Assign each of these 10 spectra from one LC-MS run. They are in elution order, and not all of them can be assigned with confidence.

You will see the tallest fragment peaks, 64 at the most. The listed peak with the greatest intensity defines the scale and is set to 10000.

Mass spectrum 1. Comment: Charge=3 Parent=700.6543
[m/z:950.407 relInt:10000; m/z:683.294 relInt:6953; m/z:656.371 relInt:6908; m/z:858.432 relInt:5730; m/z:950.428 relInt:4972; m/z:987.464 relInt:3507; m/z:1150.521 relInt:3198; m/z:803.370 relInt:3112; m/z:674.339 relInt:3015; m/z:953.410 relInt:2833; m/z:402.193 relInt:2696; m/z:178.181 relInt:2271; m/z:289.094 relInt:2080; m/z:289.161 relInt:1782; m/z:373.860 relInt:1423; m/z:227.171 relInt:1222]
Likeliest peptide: HHQSIAEM(ox)YESDPNNLAK
Est. probability: 0.90
Backbone bonds with an ion: 6 of 17
Organism: Drosophila melanogaster
Neutral mass: 2098.941 Da
Order taken from the database: H1-A6, S11-D12, P13-K18
Fragment annotation:
b7(2+)	402.193
y6	656.371
b6	674.339
b7	803.370
y8	858.432
b8	950.407
y9	987.464
y10	1150.521

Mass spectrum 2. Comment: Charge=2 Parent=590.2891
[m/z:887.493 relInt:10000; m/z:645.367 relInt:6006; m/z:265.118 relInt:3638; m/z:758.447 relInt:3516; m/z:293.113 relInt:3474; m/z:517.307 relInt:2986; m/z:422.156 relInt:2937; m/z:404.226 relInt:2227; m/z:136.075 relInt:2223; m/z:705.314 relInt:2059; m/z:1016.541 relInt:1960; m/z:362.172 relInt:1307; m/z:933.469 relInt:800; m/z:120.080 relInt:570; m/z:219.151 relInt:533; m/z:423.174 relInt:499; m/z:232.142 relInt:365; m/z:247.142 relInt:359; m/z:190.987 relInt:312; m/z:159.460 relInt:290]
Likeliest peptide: FVDLPGAEM(ox)GK
Est. probability: 0.55
Neutral mass: 1178.564 Da
Fragment annotation:
imm F	120.080
a2	219.151
b2	247.142
b3	362.172
y7	705.314
Another precursor seems to contribute: YEELQITAGR, 2+, precursor 590.30. Ions: y2 232.142, b2 293.113, y4 404.226, b3 422.156, y5 517.307, y6 645.367, y7 758.447, y8 887.493, y9 1016.541

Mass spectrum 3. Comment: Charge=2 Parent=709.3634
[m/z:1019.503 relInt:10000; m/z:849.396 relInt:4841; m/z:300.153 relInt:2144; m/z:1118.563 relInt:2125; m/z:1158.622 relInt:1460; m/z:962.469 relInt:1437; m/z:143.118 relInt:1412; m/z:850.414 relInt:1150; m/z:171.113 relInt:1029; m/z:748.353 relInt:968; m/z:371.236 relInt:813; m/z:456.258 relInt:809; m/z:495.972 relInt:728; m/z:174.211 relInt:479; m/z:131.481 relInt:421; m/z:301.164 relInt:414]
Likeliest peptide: AVEVGITTDELDR
Est. probability: 0.99
Backbone bonds with an ion: 6 of 12
Organism: Drosophila melanogaster
Neutral mass: 1416.712 Da
Order taken from the database: A1-V2, T8-R13
Fragment annotation:
a2	143.118
b2	171.113
b3	300.153
y6	748.353
y7	849.396
y8	962.469
y9	1019.503
y10	1118.563

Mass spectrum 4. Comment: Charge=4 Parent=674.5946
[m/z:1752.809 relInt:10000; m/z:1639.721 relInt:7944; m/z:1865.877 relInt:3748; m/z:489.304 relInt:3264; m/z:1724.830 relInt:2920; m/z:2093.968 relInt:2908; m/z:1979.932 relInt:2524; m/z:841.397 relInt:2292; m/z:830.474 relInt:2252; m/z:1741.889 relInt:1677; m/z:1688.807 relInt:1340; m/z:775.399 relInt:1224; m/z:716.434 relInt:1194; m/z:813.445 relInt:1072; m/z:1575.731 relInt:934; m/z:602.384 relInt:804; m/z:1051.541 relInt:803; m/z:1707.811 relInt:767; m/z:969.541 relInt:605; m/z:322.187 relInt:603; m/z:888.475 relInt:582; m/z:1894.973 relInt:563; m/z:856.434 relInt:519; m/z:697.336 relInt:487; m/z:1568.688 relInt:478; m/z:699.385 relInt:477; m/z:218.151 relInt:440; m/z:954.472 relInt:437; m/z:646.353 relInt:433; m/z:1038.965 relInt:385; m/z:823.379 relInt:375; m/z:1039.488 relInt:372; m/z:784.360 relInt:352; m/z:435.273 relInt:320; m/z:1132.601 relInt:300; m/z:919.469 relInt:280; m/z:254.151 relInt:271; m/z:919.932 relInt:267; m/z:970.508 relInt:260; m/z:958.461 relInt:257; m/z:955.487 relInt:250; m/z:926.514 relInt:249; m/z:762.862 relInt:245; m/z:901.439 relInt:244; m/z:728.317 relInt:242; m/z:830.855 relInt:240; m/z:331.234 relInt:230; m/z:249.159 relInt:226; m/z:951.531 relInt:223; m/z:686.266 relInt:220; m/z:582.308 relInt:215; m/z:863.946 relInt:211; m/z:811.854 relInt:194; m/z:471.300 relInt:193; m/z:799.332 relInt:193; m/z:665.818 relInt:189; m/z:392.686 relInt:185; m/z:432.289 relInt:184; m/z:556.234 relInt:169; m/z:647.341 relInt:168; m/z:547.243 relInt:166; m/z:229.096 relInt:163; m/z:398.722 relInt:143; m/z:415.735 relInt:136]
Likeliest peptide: ALHIM(ox)DSGIGM(ox)THQDLINNLGTIAK
Est. probability: 0.99
Backbone bonds with an ion: 17 of 24
Neutral mass: 2694.349 Da
Order taken from the database: A1-H3, G10-Q14, A24-K25
Fragment annotation:
y2	218.151
b3	322.187
y3	331.234
b7(2+)	392.686
y8(2+)	415.735
y4	432.289
b4	435.273
y5-18	471.300
y5	489.304
b15(3+)	547.243
b5	582.308
y6	602.384
b6	697.336
y7	716.434
b14(2+)	762.862
b7	784.360
b15-17(2+)	811.854
y8-17	813.445
b8-18	823.379
y8	830.474
b8	841.397
y17-17(2+)	919.469
b9	954.472
b19-17(2+)	1038.965
b15-64	1575.731
b15	1639.721
b16-64	1688.807
y16	1741.889
b16	1752.809
b17	1865.877
y18-17	1894.973
b18	1979.932
b19	2093.968
Another precursor seems to contribute: EKVEVGDVIYIEANSGAVK, 3+, precursor 674.03. Ions: y7 646.353, y8 775.399, y9 888.475, y10 1051.541

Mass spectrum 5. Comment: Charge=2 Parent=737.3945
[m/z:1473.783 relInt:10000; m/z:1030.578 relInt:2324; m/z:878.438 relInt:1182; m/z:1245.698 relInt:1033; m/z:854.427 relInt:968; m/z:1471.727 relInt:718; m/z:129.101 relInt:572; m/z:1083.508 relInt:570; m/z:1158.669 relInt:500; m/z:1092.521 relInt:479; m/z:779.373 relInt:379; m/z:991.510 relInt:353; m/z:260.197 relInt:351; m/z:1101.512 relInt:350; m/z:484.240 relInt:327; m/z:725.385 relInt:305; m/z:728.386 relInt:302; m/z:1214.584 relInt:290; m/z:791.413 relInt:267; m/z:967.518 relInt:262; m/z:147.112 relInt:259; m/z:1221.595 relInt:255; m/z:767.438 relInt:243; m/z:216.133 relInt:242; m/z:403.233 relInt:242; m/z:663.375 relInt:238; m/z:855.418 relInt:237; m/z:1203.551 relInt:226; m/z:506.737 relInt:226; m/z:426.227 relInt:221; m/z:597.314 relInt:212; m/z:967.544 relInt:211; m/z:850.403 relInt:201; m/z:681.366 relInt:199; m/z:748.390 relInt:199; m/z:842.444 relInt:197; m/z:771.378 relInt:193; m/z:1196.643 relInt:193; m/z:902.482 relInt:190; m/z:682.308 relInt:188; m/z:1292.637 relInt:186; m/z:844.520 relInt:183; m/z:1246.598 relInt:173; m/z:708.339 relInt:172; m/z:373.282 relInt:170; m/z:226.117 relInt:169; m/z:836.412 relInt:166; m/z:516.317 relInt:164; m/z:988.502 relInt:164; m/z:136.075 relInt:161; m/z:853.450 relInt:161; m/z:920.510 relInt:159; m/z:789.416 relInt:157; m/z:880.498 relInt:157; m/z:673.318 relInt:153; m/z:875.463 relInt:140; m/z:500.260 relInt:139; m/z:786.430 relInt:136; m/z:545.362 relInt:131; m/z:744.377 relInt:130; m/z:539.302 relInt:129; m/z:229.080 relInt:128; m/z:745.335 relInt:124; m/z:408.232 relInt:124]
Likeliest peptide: (ac)-ADSKGEDLATAILK
Est. probability: 0.99
Backbone bonds with an ion: 8 of 13
Organism: Drosophila melanogaster
Neutral mass: 1472.774 Da
Order taken from the database: A1-D2, G5-E6, D7-A9, T10-A11
Fragment annotation:
y1-18	129.101
y1	147.112
b2	229.080
y2	260.197
y3	373.282
b10-18(2+)	506.737
y5	545.362
parent-18(2+)	728.386
y8	844.520
y10	1030.578
b11-18	1083.508
b11	1101.512
y11	1158.669
b12	1214.584
y12	1245.698
parent	1473.783

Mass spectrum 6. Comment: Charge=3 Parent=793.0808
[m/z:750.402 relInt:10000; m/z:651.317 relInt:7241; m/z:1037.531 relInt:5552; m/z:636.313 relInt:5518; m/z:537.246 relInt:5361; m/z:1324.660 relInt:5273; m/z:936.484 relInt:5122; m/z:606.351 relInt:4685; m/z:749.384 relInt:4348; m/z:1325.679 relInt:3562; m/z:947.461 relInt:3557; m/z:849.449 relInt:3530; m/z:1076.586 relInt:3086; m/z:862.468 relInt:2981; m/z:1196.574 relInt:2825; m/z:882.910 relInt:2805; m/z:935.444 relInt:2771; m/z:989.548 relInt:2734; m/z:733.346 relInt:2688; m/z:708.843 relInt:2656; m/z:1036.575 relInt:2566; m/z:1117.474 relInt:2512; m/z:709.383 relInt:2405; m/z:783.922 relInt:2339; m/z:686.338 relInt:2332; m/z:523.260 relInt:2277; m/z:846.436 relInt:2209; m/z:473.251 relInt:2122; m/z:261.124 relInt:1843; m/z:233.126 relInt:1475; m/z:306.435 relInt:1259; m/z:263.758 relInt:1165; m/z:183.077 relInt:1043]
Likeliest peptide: ALSDAEVSKSEIGEVLLVGGM(ox)TR
Est. probability: 0.90
Backbone bonds with an ion: 6 of 22
Organism: Drosophila melanogaster
Neutral mass: 2376.221 Da
Order taken from the database: A1-V7, S8-E14, G19-R23
Fragment annotation:
y5	537.246
y6	636.313
b7	686.338
b14(2+)	708.843
y7	749.384
y8	862.468

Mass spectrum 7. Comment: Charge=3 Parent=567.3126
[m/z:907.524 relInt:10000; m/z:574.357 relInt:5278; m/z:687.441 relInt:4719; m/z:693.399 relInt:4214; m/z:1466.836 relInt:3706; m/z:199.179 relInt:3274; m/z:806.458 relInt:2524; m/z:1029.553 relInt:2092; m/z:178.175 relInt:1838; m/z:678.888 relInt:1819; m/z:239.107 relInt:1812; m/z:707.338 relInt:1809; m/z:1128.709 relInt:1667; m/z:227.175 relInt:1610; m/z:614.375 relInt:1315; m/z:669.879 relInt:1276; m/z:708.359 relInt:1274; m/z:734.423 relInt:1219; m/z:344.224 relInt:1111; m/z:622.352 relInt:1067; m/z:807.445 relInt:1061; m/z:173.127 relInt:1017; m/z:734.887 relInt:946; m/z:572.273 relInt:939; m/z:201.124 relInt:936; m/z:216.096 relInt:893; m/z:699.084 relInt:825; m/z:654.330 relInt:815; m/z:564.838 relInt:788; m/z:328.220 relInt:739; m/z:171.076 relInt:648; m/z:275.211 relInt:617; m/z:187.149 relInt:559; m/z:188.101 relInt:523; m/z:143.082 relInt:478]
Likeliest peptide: NTQEVVENVIGELKK
Est. probability: 0.99
Backbone bonds with an ion: 7 of 14
Organism: Drosophila melanogaster
Neutral mass: 1698.916 Da
Order taken from the database: N1-T2, V6-V9, G11-L13
Fragment annotation:
a2	188.101
b2	216.096
y2	275.211
y6(2+)	344.224
y10(2+)	564.838
b5	572.273
y5	574.357
y11(2+)	614.375
y12-18(2+)	669.879
y12(2+)	678.888
y6	687.441
y13-18	1466.836

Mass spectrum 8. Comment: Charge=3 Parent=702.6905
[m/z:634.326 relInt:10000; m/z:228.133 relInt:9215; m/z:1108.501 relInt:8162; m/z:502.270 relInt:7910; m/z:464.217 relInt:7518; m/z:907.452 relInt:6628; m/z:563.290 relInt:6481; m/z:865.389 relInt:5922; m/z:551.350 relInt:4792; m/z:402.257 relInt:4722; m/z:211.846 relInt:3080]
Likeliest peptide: GAVIGIDLGTTNSC(cam)LAVMEGK
Est. probability: 0.90
Backbone bonds with an ion: 6 of 20
Organism: Drosophila melanogaster
Neutral mass: 2105.050 Da
Order taken from the database: G1-V3, I4-T11, N12-S13, C14-L15, M18-K21
Fragment annotation:
b3	228.133
y4	464.217
y5	563.290
y6	634.326
y8	907.452
y10	1108.501

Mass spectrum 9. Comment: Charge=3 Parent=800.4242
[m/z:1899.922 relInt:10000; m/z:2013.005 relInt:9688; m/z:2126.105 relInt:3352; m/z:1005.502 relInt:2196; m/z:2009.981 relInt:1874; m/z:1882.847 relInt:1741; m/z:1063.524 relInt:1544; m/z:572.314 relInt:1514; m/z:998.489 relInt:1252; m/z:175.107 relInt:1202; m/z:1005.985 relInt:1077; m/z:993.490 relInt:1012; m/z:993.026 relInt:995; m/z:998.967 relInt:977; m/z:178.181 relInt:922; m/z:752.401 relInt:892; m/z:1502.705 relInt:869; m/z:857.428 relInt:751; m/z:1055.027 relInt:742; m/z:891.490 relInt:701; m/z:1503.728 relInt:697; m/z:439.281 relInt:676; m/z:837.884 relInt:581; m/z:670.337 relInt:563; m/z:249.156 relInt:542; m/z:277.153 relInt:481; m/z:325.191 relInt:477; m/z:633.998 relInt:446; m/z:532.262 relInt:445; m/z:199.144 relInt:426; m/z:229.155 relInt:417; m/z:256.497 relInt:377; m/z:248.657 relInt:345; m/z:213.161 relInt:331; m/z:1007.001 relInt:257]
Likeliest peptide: GPAPLNLEVPTHEFPNEGLLVVG
Est. probability: 0.90
Backbone bonds with an ion: 6 of 22
Organism: Drosophila melanogaster
Neutral mass: 2398.251 Da
Order taken from the database: G1-V9, P10-N16, E17-G18, V22-G23
Fragment annotation:
y2	175.107
internal VV	199.144
internal LV	213.161
b16(2+)	857.428
b9	891.490
b19-17(2+)	998.489
b19(2+)	1007.001
b20-17(2+)	1055.027
b18	1899.922
b19	2013.005
b20	2126.105

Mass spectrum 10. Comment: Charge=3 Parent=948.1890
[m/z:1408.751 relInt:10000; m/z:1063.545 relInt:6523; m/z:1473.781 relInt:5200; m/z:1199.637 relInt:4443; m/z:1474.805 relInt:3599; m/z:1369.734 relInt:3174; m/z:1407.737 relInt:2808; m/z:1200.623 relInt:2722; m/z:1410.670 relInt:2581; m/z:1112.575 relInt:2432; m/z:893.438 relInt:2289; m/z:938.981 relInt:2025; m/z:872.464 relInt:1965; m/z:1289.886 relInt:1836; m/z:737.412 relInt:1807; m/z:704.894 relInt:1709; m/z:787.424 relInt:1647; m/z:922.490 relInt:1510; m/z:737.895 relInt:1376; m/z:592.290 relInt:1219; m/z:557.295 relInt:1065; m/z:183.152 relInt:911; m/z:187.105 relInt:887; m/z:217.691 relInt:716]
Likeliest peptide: SSEIKDVLLVDVAPLSLGIETAGGVMTK
Est. probability: 0.60
Neutral mass: 2841.545 Da
Fragment annotation:
y15(2+)	737.412
b8	872.464
y9	893.438
y11	1063.545
b11	1199.637
b13	1369.734
y15	1473.781

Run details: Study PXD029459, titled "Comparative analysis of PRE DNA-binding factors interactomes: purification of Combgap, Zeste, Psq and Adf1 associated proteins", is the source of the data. The sample originates from Drosophila melanogaster. Affinity purification coupled to mass spectrometry was used to identify proteins associated with four Polycomb Response Element DNA-binding factors (Combgap, Psq, Zeste and Adf1) in Drosophila. Nuclear extracts from S2 cells were immunoprecipitated with polyclonal antibodies against each factor or with non-immune rabbit IgG as a control, each in triplicate. Experimental condition: strain: S2 cells; material: nuclear extract; extract: immunoprecipitation eluate. Digested with trypsin. What were the spectra measured on? Orbitrap Fusion Lumos.